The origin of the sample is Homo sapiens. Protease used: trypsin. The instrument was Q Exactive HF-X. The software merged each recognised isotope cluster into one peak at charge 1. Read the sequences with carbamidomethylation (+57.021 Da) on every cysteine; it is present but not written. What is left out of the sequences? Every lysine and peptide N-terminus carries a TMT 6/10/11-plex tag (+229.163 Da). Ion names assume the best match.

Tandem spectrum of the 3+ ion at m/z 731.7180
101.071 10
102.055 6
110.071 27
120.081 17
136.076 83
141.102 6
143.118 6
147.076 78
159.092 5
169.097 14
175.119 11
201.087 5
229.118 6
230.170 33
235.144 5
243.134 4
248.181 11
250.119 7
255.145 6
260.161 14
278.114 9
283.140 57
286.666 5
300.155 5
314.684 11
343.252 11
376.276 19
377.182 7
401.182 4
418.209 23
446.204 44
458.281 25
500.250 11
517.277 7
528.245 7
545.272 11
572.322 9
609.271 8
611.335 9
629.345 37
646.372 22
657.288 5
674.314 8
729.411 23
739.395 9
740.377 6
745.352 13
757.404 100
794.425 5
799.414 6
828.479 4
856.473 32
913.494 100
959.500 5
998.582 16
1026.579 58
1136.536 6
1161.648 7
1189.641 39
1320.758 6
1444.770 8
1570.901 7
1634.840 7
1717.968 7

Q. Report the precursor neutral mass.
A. By the relation M = (m/z − 1.00728) × 3, M is 2192.132 Da.

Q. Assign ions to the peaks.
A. 757.404 (b5) | 913.494 (b7) | 136.076 (Y immonium) | 147.076 (y1) | 1026.579 (b8) | 283.140 (internal-PAN) | 446.204 (internal-YPAN) | 1189.641 (b9) | 629.345 (b4) | 230.170 (intact tag) | 856.473 (b6) | 458.281 (b2) | 729.411 (a5) | 998.582 (a8) | 260.161 (y2) | 169.097 (internal-PA) | 545.272 (internal-PANYV) | 343.252 (b1) | 101.071 (Q immonium) | 611.335 (b4-H2O) | 739.395 (b5-H2O) | 278.114 (internal-NY) | 572.322 (b3) | 674.314 (internal-PANYVE) | 377.182 (internal-NYV) | 250.119 (internal-NY-CO) | 1634.840 (b13) | 1161.648 (a9) | 229.118 (internal-VE) | 740.377 (b5-NH3) | 102.055 (E immonium) | 141.102 (internal-PA-CO) | 201.087 (internal-EA) | 300.155 (internal-VEA) | 243.134 (y2-NH3) | 828.479 (a6)

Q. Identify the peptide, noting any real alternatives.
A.
* LDNGQVGLYPANYVEAIQ: 99%

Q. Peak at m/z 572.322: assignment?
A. m/z: 572.322 | Ion: b3 | Description: the first 3 residues (LDN), charge 1+

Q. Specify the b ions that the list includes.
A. b1, b2, b3, b4, b5, b6, b7, b8, b9 and b13.

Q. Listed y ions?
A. y1 and y2.

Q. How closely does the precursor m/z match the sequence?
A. The deviation from the calculated m/z of 731.7178 is +0.2 ppm.